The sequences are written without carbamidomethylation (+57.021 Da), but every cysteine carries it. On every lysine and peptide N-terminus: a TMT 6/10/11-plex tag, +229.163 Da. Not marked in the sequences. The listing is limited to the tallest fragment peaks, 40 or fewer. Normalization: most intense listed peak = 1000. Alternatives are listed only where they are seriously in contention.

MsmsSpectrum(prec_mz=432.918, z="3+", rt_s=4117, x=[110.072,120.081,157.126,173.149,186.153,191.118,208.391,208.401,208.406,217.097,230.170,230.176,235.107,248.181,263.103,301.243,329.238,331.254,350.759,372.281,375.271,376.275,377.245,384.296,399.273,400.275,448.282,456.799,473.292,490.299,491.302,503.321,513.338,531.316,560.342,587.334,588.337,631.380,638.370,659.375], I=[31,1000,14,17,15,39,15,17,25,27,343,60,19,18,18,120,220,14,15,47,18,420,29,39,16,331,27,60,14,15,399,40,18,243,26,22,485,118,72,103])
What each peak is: 376.28 -> y1, 491.30 -> y2, 638.37 -> y3, 329.24 -> b1, 400.28 -> b2, 531.32 -> b3, 588.34 -> b4, 659.38 -> b5, 473.29 -> y2-18, 301.24 -> a1, 372.28 -> a2, 503.32 -> a3, 560.34 -> a4, 631.38 -> a5, 235.11 -> internal FD-28, 263.10 -> internal FD, 120.08 -> Imm-F, 230.17 -> whole tag
Matches:
- VAMGAFDK: 0.99
Calculated mass: 1295.7313 Da
Matched intensity: 88%
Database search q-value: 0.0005
Neutral mass: 1295.732 Da
Stretches of unproven order: none

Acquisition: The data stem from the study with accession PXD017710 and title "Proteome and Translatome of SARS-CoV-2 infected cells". The sample material stems from Homo sapiens. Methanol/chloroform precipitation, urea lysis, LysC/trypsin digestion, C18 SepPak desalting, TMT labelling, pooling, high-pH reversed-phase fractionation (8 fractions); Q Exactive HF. Peptides were generated by digestion with trypsin. The fragmentation method was HCD, and the measurements were made on Q Exactive HF.